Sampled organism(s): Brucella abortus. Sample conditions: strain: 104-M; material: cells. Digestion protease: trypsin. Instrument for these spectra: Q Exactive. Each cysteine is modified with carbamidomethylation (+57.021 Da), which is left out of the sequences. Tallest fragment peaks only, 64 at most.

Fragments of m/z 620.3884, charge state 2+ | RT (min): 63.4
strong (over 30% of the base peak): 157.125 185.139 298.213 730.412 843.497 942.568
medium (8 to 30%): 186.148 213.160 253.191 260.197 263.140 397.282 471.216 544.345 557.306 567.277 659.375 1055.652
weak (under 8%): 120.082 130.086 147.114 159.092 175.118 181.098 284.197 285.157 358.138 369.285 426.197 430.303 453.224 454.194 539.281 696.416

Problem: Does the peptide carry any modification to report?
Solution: No modification to report.

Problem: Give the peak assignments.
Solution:
y1 147.114
y2 260.197
y4 430.303
y5 544.345
y6 659.375
y7 730.412
y8 843.497
y9 942.568
y10 1055.652
b3 298.213
b4 397.282
y1-NH3 130.086
a4 369.285
internal-LV 213.160
internal-VLA 284.197
internal-NGL 285.157
internal-ADNG 358.138

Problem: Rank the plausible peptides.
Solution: ALLVLADNGLIK, probability 99%

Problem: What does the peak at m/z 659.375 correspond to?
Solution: m/z 659.375 is identified as y6, representing the last 6 residues (DNGLIK), charge 1+.

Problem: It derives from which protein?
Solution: Lipoprotein, YaeC family (BruAb1_2148, Q57A91), residues 135 to 146.

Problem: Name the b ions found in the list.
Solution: b3 and b4.

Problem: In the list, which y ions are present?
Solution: y1, y2, y4, y5, y6, y7, y8, y9 and y10.